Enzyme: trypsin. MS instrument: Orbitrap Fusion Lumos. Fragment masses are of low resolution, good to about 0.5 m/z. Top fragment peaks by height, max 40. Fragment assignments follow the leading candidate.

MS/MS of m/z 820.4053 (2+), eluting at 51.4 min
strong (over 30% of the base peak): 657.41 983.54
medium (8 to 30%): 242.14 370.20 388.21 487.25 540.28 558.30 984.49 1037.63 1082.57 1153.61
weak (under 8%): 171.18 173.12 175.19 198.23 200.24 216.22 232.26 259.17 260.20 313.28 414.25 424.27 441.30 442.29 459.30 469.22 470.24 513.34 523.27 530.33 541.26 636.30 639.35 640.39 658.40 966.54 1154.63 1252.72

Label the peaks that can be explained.
173.12 is b2, 175.19 is y1, 242.14 is b3-H2O, 370.20 is b4-H2O, 388.21 is b4, 441.30 is y4-H2O, 442.29 is y4-NH3, 469.22 is b5-H2O, 487.25 is b5, 530.33 is a6, 540.28 is b6-H2O, 558.30 is b6, 657.41 is y6, 658.40 is y6+i, 983.54 is y9, 984.49 is y9+i, 1082.57 is y10, 1153.61 is y11, 1154.63 is y11+i, 1252.72 is y12

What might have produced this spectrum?
1) DGSQVAVPNDPTNLGR (confidence 99%)

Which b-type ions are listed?
b2, b4, b5 and b6.